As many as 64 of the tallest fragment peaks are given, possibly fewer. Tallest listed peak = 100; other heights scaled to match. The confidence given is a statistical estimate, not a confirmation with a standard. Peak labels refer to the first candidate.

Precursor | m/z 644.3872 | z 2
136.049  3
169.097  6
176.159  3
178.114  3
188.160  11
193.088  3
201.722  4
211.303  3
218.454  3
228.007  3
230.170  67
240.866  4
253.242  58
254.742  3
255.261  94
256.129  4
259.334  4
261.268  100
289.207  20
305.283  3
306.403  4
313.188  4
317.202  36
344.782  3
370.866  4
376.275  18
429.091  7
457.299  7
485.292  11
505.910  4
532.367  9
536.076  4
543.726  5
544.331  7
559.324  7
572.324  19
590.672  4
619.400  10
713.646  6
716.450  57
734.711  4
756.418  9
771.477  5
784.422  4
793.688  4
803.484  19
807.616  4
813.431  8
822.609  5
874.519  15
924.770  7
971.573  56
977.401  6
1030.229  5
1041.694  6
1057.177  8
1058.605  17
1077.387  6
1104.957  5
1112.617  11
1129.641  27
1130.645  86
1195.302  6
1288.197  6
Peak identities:
230.170	tag ion
256.129	int PAS
289.207	a1
317.202	b1
376.275	y1
457.299	a3
485.292	b3
532.367	y3
544.331	a4
572.324	b4
619.400	y4
716.450	y5
803.484	y6
813.431	b7
874.519	y7
971.573	y8
Assignment: [+229.1629]-SPASPSGVK[+229.1629]
Confidence in the match: 99%
Calculated mass: 1286.7600 Da
Intensity explained: 38%
Backbone bonds with an ion: 8 of 8
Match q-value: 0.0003
Order taken from the database: none

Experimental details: The biological source of the sample is Mytilus galloprovincialis. Sample conditions: run type: fraction series; material: gills; mixed conditions: control, solvent control (acetone) and TDCPP 10 µg/L at 7 and 28 days; extract: high pH reversed-phase peptide fraction; fraction: fraction 5. Digestion protease: trypsin. Note that the instrument was LTQ Orbitrap Elite.